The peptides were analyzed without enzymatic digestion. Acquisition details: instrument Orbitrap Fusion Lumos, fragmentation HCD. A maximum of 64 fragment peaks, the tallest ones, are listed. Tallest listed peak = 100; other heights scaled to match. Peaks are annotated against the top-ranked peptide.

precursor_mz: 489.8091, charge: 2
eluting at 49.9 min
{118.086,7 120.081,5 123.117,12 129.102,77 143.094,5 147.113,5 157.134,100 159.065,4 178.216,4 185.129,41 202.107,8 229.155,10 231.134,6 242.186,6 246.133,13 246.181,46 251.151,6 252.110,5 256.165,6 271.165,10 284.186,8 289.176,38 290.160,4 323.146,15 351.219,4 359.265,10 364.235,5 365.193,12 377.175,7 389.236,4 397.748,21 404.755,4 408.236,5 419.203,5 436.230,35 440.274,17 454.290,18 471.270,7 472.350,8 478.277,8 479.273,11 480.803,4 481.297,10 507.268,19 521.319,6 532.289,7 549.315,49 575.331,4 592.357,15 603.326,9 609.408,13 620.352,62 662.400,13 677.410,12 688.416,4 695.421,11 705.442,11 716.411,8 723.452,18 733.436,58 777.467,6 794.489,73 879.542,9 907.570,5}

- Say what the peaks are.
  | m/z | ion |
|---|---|
| 157.134 | a2 |
| 794.489 | y7 |
| 620.352 | b6 |
| 733.436 | b7 |
| 246.181 | y2 |
| 185.129 | b2 |
| 436.230 | internal-LANH |
| 397.748 | y7^2+ |
| 507.268 | b5 |
| 723.452 | y6 |
| 454.290 | y8^2+ |
| 592.357 | a6 |
| 323.146 | internal-ANH |
| 609.408 | y5 |
| 365.193 | internal-NHL |
| 705.442 | a7 |
| 479.273 | a5 |
| 359.265 | y3 |
| 481.297 | precursor-NH3^2+ |
| 229.155 | y2-NH3 |
| 603.326 | b6-NH3 |
| 716.411 | b7-NH3 |
| 478.277 | internal-NHLI |
| 472.350 | y4 |
| 118.086 | y1 |
| 251.151 | internal-HL |
| 242.186 | internal-IK |
| 256.165 | b3 |
| 777.467 | y7-NH3 |
| 907.570 | y8 |
| 364.235 | internal-HLI |
| 252.110 | internal-NH |
| 389.236 | y7-NH3^2+ |
| 480.803 | precursor-H2O^2+ |

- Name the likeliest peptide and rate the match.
  ALANHLIKV (99%)

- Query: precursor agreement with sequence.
  The calculated m/z is 489.8084, so the error is +1.5 ppm.

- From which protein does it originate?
  EH domain-containing protein 3 (EHD3, Q9NZN3), residues 502 to 510; the same sequence is also encoded elsewhere (other genes: 1).

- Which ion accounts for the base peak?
  It is a2 at m/z 157.134: the first 2 residues (AL), charge 1+, minus CO.